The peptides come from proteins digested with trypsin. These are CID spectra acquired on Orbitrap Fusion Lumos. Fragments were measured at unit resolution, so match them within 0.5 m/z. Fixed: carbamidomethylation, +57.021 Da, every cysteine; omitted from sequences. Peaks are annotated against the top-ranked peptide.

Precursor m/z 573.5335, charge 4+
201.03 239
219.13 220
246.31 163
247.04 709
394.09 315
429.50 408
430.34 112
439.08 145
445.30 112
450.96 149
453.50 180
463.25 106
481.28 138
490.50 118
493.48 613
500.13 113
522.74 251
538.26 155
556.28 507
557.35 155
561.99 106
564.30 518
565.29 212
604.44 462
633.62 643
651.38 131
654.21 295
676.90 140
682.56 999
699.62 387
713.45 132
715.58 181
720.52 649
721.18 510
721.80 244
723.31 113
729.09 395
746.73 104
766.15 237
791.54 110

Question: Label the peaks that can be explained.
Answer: 219.13 (a2) | 247.04 (b2) | 394.09 (b3) | 429.50 (y9^2) | 463.25 (b4-H2O) | 481.28 (b4) | 493.48 (y10^2) | 538.26 (b5) | 604.44 (y18^3) | 633.62 (y7 or y19^3) | 651.38 (b6) | 654.21 (b12^2) | 682.56 (y20^3) | 699.62 (y14^2) | 720.52 (y8)

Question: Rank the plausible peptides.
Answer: MDFSGLSRPTVDKHSTGGVGDK
How sure: 0.99

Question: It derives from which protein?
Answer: Pyrimidine-nucleoside phosphorylase (L860_03445, A0A9X5R3B3), residues 72 to 93.

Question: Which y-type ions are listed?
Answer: y8, y9, y10, y14, y18 and y20.

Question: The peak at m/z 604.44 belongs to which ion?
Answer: The annotation at m/z 604.44 is y18^3, which stands for the last 18 residues (GLSRPTVDKHSTGGVGDK), charge 3+.